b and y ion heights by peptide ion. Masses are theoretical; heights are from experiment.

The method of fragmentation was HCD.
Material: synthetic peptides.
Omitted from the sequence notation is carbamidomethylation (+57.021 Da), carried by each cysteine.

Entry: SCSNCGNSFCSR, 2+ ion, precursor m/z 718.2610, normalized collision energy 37
175.119 24 y1+
248.070 59 b2+
262.151 29 y2+
335.102 10 b3+
422.182 35 y3+
569.250 32 y4+
609.176 6 b5+
656.282 38 y5+
770.325 22 y6+
827.346 100 y7+
987.377 56 y8+
1101.420 27 y9+
1188.452 71 y10+

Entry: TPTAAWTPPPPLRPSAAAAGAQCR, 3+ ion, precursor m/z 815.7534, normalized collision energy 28
175.119 7 y1+
199.108 7 b2+
300.155 7 b3+
371.193 7 b4+
442.230 12 b5+
628.309 12 b6+
713.373 3 y14++
729.357 9 b7+
761.899 4 y15++
810.425 35 y16++
858.952 100 y17++
909.476 37 y18++
1002.515 20 y19++
1038.034 12 y20++
1124.076 7 y22++

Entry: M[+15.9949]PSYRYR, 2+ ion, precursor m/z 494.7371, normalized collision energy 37
175.119 40 y1+
245.095 6 b2+
329.177 9 y4++
338.182 24 y2+
372.693 8 y5++
421.219 100 y6++
494.283 5 y3+
651.292 5 b5+
657.347 7 y4+
744.379 21 y5+
814.355 2 b6+
841.432 11 y6+

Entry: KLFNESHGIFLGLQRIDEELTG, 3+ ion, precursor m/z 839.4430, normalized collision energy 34
177.087 89 y2+
242.186 9 b2+
290.171 6 y3+
389.255 6 b3+
428.719 27 b7++
457.230 100 b8++
513.772 52 b9++
587.306 41 b10++
587.309 41 y10++
632.340 7 b5+
643.848 12 b11++
719.372 12 b6+
728.901 4 b13++
792.930 3 b14++
856.431 18 b7+
870.981 11 b15++
913.453 27 b8+
927.523 4 b16++
985.036 23 b17++
1026.537 22 b9+
1049.558 29 b18++
1060.527 9 y9+
1114.079 95 b19++
1170.621 21 b20++
1173.605 16 b10+
1173.611 16 y10+
1230.632 19 y11+
1286.689 7 b11+
1343.711 9 b12+
1343.717 9 y12+

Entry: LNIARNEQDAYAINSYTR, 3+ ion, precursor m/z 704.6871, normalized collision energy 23
175.119 4 y1+
228.134 31 b2+
276.167 6 y2+
341.218 7 b3+
377.198 11 y6++
406.225 1 b7++
412.255 3 b4+
412.717 6 y7++
439.230 11 y3+
470.254 6 b8++
494.248 18 y8++
526.262 26 y4+
527.767 40 b9++
529.767 2 y9++
563.286 63 b10++
568.357 2 b5+
587.280 1 y10++
640.305 100 y5+
644.818 48 b11++
680.336 60 b12++
682.399 2 b6+
736.878 12 b13++
753.389 84 y6+
793.900 4 b14++
811.442 5 b7+
824.426 91 y7+
837.416 5 b15++
850.903 4 y14++
886.422 24 y15++
939.501 6 b8+
942.964 25 y16++
969.471 1 b17++
987.489 51 y8+
999.985 8 y17++
1054.528 8 b9+
1058.526 9 y9+
1125.565 31 b10+
1173.553 7 y10+
1288.628 7 b11+
1359.665 10 b12+

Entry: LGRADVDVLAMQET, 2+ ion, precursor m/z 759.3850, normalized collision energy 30
120.066 21 y1+
171.113 2 b2+
249.108 9 y2+
327.214 3 b3+
364.190 3 b7++
377.167 20 y3+
398.251 2 b4+
413.725 27 b8++
470.267 47 b9++
505.785 34 b10++
508.207 10 y4+
513.278 15 b5+
571.305 5 b11++
579.244 3 y5+
612.346 8 b6+
635.335 1 b12++
674.332 2 y12++
692.328 2 y6+
699.856 11 b13++
727.373 50 b7+
826.442 70 b8+
939.526 66 b9+
1005.492 7 y9+
1010.563 100 b10+
1141.603 56 b11+
1269.662 21 b12+

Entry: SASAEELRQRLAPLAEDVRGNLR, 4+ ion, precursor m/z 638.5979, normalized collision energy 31
159.076 3 b2+
175.119 2 y1+
246.108 1 b3+
308.188 1 y5++
317.146 1 b4+
357.722 100 y6++
402.246 1 y3+
415.236 3 y7++
446.188 1 b5+
459.267 1 y4+
515.275 1 y9++
527.306 1 y14+++
564.791 1 b10++
569.992 1 y15+++
613.318 1 b17+++
620.344 1 y11++
621.333 1 b11++
655.862 1 y12++
656.852 1 b12++
659.720 1 y17+++
698.375 1 b19+++
702.735 1 y18+++
712.404 1 y13++
745.749 1 y19+++
755.396 1 b21+++
761.920 1 b14++
793.091 4 b22+++
797.439 1 b15++
798.438 1 y21+++
844.416 1 b8+
861.960 1 b16++
919.474 30 b17++

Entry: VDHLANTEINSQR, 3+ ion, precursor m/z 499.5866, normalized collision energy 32
175.119 8 y1+
195.608 1 y3++
215.103 1 b2+
233.126 1 b4++
252.630 1 y4++
303.178 4 y2+
309.172 2 y5++
325.666 1 b6++
352.162 14 b3+
376.190 4 b7++
390.210 24 y3+
424.217 1 y7++
440.712 1 b8++
465.246 13 b4+
504.252 100 y4+
536.283 16 b5+
597.791 1 b11++
617.337 75 y5+
650.326 16 b6+
746.379 9 y6+
751.373 14 b7+
847.427 2 y7+
880.416 18 b8+
993.500 1 b9+
1032.507 1 y9+

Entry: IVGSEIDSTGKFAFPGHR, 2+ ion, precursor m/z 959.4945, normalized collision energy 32
175.119 6 y1+
213.160 2 b2+
270.181 1 b3+
466.252 9 y4+
486.256 1 b5+
613.320 3 y5+
684.358 5 y6+
716.870 2 y13++
831.426 5 y7+
853.418 5 y16++
902.952 2 y17++
959.468 100 b10+
1016.542 3 y9+
1117.590 3 y10+
1204.622 6 y11+
1319.649 7 y12+
1432.733 2 y13+
1705.829 2 y16+

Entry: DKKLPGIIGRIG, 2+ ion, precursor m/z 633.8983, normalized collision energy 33
189.123 1 y2+
244.129 10 b2+
372.224 11 b3+
391.748 5 y8++
402.246 3 y4+
448.290 1 y9++
485.308 30 b4+
512.337 4 y10++
515.330 3 y5+
539.840 1 b10++
576.385 6 y11++
628.414 1 y6+
685.436 4 y7+
782.488 100 y8+
895.572 20 y9+
1023.667 5 y10+

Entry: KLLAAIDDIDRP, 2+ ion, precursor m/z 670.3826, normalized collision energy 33
116.071 26 y1+
242.186 23 b2+
272.172 39 y2+
355.270 22 b3+
387.199 5 y3+
426.307 15 b4+
497.345 14 b5+
500.283 32 y4+
610.429 7 b6+
612.851 6 b11++
615.310 35 y5+
730.337 37 y6+
840.483 4 b8+
843.421 46 y7+
914.458 70 y8+
985.495 90 y9+
1068.594 3 b10+
1098.579 100 y10+
1211.663 34 y11+